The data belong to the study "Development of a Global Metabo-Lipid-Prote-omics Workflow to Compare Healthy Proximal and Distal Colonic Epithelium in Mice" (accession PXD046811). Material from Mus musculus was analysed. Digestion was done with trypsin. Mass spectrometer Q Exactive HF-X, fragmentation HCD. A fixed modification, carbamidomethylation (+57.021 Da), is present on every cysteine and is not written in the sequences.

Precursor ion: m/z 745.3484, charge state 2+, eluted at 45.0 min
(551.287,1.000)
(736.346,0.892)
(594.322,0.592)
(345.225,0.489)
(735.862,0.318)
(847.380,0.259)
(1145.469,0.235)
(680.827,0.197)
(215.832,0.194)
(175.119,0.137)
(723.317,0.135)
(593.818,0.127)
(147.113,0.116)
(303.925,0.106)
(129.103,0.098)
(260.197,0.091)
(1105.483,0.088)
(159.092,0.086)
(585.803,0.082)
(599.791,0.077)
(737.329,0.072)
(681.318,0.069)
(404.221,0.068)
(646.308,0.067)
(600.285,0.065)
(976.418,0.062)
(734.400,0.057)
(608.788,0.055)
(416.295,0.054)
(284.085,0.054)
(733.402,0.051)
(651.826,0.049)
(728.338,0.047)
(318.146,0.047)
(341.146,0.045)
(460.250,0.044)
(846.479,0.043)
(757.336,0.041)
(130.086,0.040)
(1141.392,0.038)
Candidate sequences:
1) ESGN(deam)GRELGEDGLR | 0.98
Formula: C58H96N20O26 | Theoretical neutral mass: 1488.6805 Da | Intensity explained: 50% | Backbone bonds with an ion: 6 of 13 | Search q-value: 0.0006 | From protein: Aldehyde dehydrogenase X, mitochondrial (Aldh1b1, Q9CZS1) | Residues: 489-502 | Organism: Mus musculus | Observed mass: 1488.682 Da
Interpreted peaks: y1 (175.12); y3 (345.23); y4 (460.25); y10^2 (551.29); y11-18^2 (599.79); y11-17^2 (600.29); y6 (646.31); y13^2 (680.83); precursor-18^2 (736.35); b11 (1145.47)